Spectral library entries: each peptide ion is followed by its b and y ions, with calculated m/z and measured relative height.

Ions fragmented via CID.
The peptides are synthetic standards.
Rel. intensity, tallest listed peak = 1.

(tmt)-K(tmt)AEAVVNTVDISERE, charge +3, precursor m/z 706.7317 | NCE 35
743.438; 1.00 b10²⁺
479.310; 0.73 b5²⁺
633.320; 0.55 y5
528.845; 0.54 b6²⁺
585.866; 0.49 b7²⁺
429.776; 0.44 b4²⁺
394.258; 0.37 b3²⁺
658.465; 0.36 b2
636.390; 0.28 b8²⁺
1062.506; 0.22 y9
748.347; 0.21 y6
685.924; 0.17 b9²⁺
847.416; 0.17 y7
587.428; 0.12 b1
948.463; 0.11 y8
957.613; 0.10 b5
1161.575; 0.10 y10
520.236; 0.07 y4
1056.682; 0.07 b6
858.545; 0.06 b4
908.017; 0.06 b13²⁺
304.162; 0.05 y2
787.508; 0.04 b3
799.980; 0.04 b11²⁺
1331.680; 0.04 y12
294.218; 0.03 b1²⁺
329.736; 0.03 b2²⁺
630.825; 0.03 y11²⁺
1260.643; 0.03 y11
433.204; 0.02 y3
843.496; 0.02 b12²⁺
986.067; 0.02 b14²⁺
1170.725; 0.02 b7
424.211; 0.01 y7²⁺
666.344; 0.01 y12²⁺
730.865; 0.01 y13²⁺

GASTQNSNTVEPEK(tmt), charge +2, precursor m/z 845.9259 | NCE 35
602.371; 1.00 y3
731.414; 0.59 y4
1089.481; 0.21 b11
830.482; 0.16 y5
376.276; 0.10 y1
931.530; 0.10 y6
960.438; 0.10 b10
1045.573; 0.09 y7
738.381; 0.07 y11²⁺
1132.605; 0.07 y8
1246.648; 0.06 y9
781.897; 0.05 y12²⁺
687.857; 0.04 y10²⁺
760.322; 0.04 b8
646.279; 0.03 b7
1315.576; 0.03 b13
445.204; 0.02 b5
861.370; 0.02 b9
505.318; 0.01 y2
523.290; 0.01 y7²⁺
559.247; 0.01 b6
817.415; 0.01 y13²⁺

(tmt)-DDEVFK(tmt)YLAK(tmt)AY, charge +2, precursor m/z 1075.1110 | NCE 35
949.056; 1.00 b10²⁺
903.016; 0.86 y11²⁺
984.574; 0.67 b11²⁺
845.503; 0.43 y10²⁺
957.561; 0.37 y6
1468.809; 0.21 b8
835.404; 0.20 b5
1192.661; 0.20 b6
610.376; 0.19 y3
681.413; 0.19 y4
688.335; 0.18 b4
589.267; 0.17 b3
1314.819; 0.15 y7
770.427; 0.12 b9²⁺
460.224; 0.11 b2
678.366; 0.11 b7²⁺
780.981; 0.11 y9²⁺
1539.846; 0.09 b9
596.834; 0.08 b6²⁺
794.497; 0.08 y5
1689.998; 0.08 y10
1805.025; 0.08 y11
731.447; 0.05 y8²⁺
734.908; 0.05 b8²⁺
1461.887; 0.04 y8
1560.955; 0.04 y9
1355.725; 0.02 b7

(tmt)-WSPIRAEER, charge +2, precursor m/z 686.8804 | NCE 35
1069.599; 1.00 b7
1198.642; 0.77 b8
304.162; 0.71 y2
599.825; 0.32 b8²⁺
660.342; 0.19 y5
504.241; 0.16 y4
600.334; 0.16 b3
416.250; 0.13 b1
503.282; 0.13 b2
869.519; 0.13 b5
535.303; 0.10 b7²⁺
940.557; 0.10 b6
957.511; 0.10 y8
870.479; 0.06 y7
433.204; 0.03 y3
435.263; 0.03 b5²⁺
470.782; 0.03 b6²⁺
713.418; 0.03 b4

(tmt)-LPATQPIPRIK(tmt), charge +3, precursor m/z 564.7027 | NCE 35
675.427; 1.00 y10²⁺
343.254; 0.15 b1
740.450; 0.07 b5
952.651; 0.05 y6
376.276; 0.03 y1
476.829; 0.03 y6²⁺
489.360; 0.03 y2
591.382; 0.03 y8²⁺
602.374; 0.03 b9²⁺
742.514; 0.03 y4
371.760; 0.02 y4²⁺
511.344; 0.02 b3
612.392; 0.01 b4
626.901; 0.01 y9²⁺
645.461; 0.01 y3
950.587; 0.01 b7

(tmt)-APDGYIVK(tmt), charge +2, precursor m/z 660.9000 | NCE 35
513.287; 1.00 b3
808.513; 0.98 y5
1020.593; 0.85 y7
301.207; 0.49 b1
376.276; 0.33 y1
475.344; 0.26 y2
588.428; 0.16 y3
945.524; 0.15 b7
846.456; 0.13 b6
733.372; 0.11 b5
510.800; 0.06 y7²⁺
751.492; 0.05 y4
570.308; 0.04 b4
404.760; 0.03 y5²⁺
923.540; 0.03 y6
398.260; 0.01 b2

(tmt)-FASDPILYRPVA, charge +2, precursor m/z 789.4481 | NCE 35
928.561; 1.00 y8
650.335; 0.87 b4
646.864; 0.13 b9²⁺
377.239; 0.05 b1
860.472; 0.05 b6
1201.658; 0.05 y11
448.276; 0.04 b2
744.924; 0.04 b11²⁺
973.556; 0.04 b7
535.308; 0.03 b3
718.425; 0.03 y6
1130.620; 0.03 y10
605.341; 0.02 y5
695.390; 0.02 b10²⁺
1043.588; 0.02 y9
1136.619; 0.02 b8
601.332; 0.01 y11²⁺
747.387; 0.01 b5

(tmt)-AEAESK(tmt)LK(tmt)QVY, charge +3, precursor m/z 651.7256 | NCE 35
662.424; 1.00 y7²⁺
762.464; 0.85 y9²⁺
826.985; 0.63 y10²⁺
630.330; 0.59 b4
430.250; 0.44 b2
537.813; 0.41 b6²⁺
594.355; 0.30 b7²⁺
766.466; 0.22 y4
772.984; 0.22 b8²⁺
879.550; 0.22 y5
501.287; 0.19 b3
618.908; 0.19 y6²⁺
726.945; 0.19 y8²⁺
301.207; 0.15 b1
837.014; 0.07 b9²⁺
717.362; 0.04 b5

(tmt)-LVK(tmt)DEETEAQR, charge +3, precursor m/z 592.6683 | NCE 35
457.807; 1.00 b4²⁺
701.895; 0.48 b8²⁺
801.443; 0.41 b10²⁺
737.414; 0.33 b9²⁺
862.390; 0.30 y7
522.329; 0.24 b5²⁺
374.215; 0.22 y3
717.375; 0.19 y10²⁺
604.305; 0.11 y5
637.374; 0.10 b7²⁺
667.841; 0.10 y9²⁺
733.348; 0.09 y6
343.254; 0.07 b1
400.294; 0.07 b3²⁺
175.119; 0.04 y1
442.323; 0.04 b2
977.417; 0.03 y8
503.257; 0.02 y4